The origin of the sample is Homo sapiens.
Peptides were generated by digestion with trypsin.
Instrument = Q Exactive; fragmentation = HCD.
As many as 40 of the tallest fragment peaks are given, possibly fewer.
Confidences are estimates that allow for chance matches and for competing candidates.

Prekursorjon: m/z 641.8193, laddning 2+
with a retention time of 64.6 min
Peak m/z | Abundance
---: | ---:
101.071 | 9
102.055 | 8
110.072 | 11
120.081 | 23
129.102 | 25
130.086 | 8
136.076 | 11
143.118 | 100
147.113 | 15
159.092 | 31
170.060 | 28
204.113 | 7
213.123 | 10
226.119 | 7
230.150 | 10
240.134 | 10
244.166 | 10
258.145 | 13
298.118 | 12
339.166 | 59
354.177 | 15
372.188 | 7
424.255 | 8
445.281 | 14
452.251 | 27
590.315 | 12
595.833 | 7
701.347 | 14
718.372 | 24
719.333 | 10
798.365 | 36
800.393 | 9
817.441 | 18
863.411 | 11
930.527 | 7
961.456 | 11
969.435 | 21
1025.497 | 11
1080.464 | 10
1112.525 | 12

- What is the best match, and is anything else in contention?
  (+57.02)-ISNIPDEYFK
Match confidence: high, 85%

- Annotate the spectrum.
  143.118  a1
798.365  y6
129.102  y1-H2O
120.081  immonium F
147.113  y1
354.177  b3-H2O
258.145  b2
1112.525  y9
136.076  immonium Y
1025.497  y8
240.134  b2-H2O
230.150  a2
102.055  immonium E
130.086  y1-NH3
372.188  b3

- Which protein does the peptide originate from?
  Lumican (LUM, P51884), residues 217 to 226.

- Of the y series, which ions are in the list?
  y1, y6, y8 and y9.

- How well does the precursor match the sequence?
  Theory gives m/z 641.8193; the error is then -0.1 ppm.

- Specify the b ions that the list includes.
  b2 and b3.